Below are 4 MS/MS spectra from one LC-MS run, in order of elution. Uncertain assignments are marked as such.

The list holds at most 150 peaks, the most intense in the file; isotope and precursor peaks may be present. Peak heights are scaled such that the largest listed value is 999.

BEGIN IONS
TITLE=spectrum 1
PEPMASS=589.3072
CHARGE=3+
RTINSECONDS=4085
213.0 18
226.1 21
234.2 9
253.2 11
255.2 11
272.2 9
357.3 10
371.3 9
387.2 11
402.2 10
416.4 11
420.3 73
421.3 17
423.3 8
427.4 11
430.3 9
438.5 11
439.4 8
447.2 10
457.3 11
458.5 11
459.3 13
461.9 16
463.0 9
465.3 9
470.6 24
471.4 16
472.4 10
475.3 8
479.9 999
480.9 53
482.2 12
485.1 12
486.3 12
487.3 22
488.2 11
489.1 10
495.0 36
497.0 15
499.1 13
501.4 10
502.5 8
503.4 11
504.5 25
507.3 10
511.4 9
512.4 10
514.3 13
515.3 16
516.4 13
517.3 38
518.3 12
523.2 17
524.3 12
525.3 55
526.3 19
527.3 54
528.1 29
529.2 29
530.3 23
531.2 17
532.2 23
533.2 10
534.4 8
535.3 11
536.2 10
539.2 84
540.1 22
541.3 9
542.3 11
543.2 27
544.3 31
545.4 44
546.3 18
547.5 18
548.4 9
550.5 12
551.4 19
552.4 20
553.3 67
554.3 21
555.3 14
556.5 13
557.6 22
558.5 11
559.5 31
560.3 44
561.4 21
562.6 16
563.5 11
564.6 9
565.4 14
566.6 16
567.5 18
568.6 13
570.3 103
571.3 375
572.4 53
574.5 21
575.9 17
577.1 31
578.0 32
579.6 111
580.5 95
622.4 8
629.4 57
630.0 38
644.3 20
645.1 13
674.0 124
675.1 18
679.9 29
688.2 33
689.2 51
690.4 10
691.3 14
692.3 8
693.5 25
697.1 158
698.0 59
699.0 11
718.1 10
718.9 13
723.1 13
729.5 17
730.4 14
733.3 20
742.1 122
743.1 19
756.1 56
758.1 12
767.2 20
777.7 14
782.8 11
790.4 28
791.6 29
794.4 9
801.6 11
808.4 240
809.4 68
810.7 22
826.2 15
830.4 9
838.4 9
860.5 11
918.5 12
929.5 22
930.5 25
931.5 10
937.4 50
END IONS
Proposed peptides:
- [Formyl]-SPAPKPSDLRPGDVSSK: moderate
- S[Formyl]PAPKPSDLRPGDVSSK: very weak
From protein: Caldesmon (CALD1, Q05682) | Measured neutral mass: 1764.900 Da
Ion assignments (top candidate): 479.9 [y9++], 808.4 [b8+], 674.0 [b13++], 742.1 [y14++], 579.6 [b11-NH3++], 539.2 [b10++], 420.3 [y4+], 809.4 [b8+ isotope], 629.4 [y12++], 689.2 [y7+], 421.3 [y4+ isotope], 690.4 [y7+ isotope]

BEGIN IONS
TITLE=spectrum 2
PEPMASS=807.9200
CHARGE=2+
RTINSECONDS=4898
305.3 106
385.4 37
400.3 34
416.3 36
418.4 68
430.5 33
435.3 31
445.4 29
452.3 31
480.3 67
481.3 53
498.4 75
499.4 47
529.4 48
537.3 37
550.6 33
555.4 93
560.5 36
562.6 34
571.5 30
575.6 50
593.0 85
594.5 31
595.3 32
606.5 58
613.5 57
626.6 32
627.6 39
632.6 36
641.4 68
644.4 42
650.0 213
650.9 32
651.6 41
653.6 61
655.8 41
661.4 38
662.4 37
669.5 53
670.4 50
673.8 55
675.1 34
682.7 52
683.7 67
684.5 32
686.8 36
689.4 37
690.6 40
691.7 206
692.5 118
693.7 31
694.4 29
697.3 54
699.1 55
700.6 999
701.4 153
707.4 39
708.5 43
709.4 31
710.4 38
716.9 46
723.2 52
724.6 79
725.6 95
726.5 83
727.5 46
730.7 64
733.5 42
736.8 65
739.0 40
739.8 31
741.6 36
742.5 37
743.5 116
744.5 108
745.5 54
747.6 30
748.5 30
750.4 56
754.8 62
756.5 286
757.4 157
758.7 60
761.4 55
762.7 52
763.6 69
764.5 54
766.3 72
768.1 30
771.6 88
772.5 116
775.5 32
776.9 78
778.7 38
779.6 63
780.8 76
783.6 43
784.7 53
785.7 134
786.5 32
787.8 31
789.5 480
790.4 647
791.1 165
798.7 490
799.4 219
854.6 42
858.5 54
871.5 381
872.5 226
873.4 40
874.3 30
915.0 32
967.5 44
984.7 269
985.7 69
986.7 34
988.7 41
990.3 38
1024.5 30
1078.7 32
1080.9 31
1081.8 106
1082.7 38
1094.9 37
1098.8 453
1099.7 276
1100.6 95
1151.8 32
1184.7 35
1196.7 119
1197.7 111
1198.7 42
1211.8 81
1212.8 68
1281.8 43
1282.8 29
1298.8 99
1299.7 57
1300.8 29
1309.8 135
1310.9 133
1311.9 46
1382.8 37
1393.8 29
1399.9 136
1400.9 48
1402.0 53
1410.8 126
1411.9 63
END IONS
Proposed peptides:
- TITSLNLDSN[Deamidated]HITGK: weak
- TITSLN[Deamidated]LDSNHITGK: very weak
- TITSLNLDSNHITGK as its M+1 isotope: very weak
Measured neutral mass: 1613.825 Da
Ion assignments (top candidate): 798.7 [parent-H2O++], 872.5 [y8+], 743.5 [b7+], 305.3 [y3+], 725.6 [b7-H2O+], 555.4 [y5+], 498.4 [b5-H2O+], 418.4 [y4+], 858.5 [b8+], 670.4 [y6+], 873.4 [y8+ isotope], 385.4 [b4-H2O+], 400.3 [y4-H2O+], 1393.8 [b13-H2O+]

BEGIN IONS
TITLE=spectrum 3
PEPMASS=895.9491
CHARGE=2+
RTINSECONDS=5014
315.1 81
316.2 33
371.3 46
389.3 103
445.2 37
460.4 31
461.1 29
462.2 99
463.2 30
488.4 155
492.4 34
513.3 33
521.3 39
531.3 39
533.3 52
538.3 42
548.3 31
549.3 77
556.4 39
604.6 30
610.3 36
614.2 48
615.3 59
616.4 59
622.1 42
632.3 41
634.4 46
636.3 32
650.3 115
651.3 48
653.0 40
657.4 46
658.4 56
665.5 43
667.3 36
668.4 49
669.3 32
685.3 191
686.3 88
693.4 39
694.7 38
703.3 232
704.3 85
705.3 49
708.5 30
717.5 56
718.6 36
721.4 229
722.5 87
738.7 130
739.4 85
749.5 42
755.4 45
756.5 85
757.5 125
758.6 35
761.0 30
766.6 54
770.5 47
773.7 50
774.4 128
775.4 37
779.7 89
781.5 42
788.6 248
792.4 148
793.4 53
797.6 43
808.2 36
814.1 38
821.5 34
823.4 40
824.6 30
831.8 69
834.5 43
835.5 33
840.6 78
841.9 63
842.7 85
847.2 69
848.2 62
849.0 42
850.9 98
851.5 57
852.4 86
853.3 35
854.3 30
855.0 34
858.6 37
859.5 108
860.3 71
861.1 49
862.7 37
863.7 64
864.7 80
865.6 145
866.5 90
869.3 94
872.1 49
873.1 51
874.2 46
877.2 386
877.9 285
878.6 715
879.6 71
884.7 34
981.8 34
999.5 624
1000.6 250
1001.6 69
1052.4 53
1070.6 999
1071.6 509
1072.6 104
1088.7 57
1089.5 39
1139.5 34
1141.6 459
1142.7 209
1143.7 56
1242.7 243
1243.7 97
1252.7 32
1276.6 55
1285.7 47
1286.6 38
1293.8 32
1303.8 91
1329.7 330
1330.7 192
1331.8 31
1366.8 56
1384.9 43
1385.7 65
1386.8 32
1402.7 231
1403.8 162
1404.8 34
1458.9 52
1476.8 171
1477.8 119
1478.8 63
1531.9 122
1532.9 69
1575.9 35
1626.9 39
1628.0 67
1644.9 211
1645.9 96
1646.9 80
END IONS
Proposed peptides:
- SQVFSTAAD[Dehydrated]GQTQVEIK: moderate
- SQVFSTAADGQT[Dehydrated]QVEIK: very weak
From protein: Stress-70 protein, mitochondrial (HSPA9, P38646) | Measured neutral mass: 1789.884 Da
Ion assignments (top candidate): 1070.6 [y10+], 999.5 [y9+], 1071.6 [y10+ isotope], 1141.6 [y11+], 1329.7 [y13+], 1000.6 [y9+ isotope], 788.6 [y15++], 1242.7 [y12+], 703.3 [b7-H2O+], 1402.7 [b14+], 721.4 [b7+], 1644.9 [b16+], 1142.7 [y11+ isotope], 1330.7 [y13+ isotope], 1476.8 [y14+], 1403.8 [b14+ isotope], 488.4 [y4+], 792.4 [b8+], 774.4 [b8-H2O+], 1477.8 [y14+ isotope], 650.3 [b6+], 389.3 [y3+], 462.2 [b4+], 1243.7 [y12+ isotope], 1645.9 [b16+ isotope], 722.5 [b7+ isotope], 852.4 [y16++], 315.1 [b3+], 549.3 [b5+], 1385.7 [b14-NH3+], 616.4 [y5+], 717.5 [y6+], 793.4 [b8+ isotope], 651.3 [b6+ isotope], 1285.7 [b13-H2O+], 371.3 [y3-H2O+], 632.3 [b6-H2O+], 531.3 [b5-H2O+], 693.4 [a7+], 521.3 [a5+], 445.2 [b4-NH3+], 1575.9 [y15+], 1386.8 [b14-NH3+ isotope], 463.2 [b4+ isotope]

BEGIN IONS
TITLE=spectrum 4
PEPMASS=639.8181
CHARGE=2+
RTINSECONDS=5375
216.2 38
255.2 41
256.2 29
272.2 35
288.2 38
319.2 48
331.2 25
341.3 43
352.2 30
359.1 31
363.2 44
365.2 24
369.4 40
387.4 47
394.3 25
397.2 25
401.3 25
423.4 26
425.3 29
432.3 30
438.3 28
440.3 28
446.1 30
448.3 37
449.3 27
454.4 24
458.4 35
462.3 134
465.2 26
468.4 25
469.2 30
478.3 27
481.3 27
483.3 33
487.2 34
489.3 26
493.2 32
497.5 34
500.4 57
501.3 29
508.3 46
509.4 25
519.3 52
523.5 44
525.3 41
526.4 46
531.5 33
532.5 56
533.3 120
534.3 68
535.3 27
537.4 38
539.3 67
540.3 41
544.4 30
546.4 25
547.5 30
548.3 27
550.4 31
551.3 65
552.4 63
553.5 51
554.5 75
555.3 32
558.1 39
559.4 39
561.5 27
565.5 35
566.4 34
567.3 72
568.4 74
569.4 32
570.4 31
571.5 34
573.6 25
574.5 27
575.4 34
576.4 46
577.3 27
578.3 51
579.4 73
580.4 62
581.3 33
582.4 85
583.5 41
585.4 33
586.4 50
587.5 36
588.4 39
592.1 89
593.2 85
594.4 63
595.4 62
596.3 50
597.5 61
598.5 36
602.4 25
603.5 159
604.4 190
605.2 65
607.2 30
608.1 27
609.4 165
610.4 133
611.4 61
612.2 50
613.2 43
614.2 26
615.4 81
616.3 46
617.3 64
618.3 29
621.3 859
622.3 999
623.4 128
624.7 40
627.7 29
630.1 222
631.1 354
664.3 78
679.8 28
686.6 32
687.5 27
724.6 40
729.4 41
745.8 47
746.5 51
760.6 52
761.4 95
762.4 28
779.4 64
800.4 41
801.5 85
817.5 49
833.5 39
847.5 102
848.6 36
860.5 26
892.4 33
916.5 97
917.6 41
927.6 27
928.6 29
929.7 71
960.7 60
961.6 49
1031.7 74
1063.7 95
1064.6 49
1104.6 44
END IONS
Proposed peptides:
- SC[Carbamidomethyl]ALSNLAC[Propionamide]IR: weak
Measured neutral mass: 1277.622 Da
Ion assignments: 631.1 [parent-H2O++], 462.3 [y3+], 533.3 [y4+], 847.5 [y7+], 615.4 [b6-H2O+], 519.3 [b5+], 746.5 [b7+], 817.5 [b8+], 319.2 [b3+], 1104.6 [b10+], 288.2 [y2+], 848.6 [y7+ isotope], 432.3 [b4+]

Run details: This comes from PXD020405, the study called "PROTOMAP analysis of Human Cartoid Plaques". The origin of the sample is Homo sapiens. The study compares the proteome of ruptured (ulcerated) regions of human carotid atherosclerotic plaques with stable plaque tissue from the same specimens, using the PROTOMAP approach. Sample details: material: carotid atherosclerotic plaque tissue; clinical group: carotid atherosclerosis; method: SDS-PAGE in-gel tryptic digest, label-free LC-MS/MS; fraction: gel band 7. Protein cleavage by trypsin. Fragmentation by CID. MS2 resolution: low (0.5 m/z tolerance).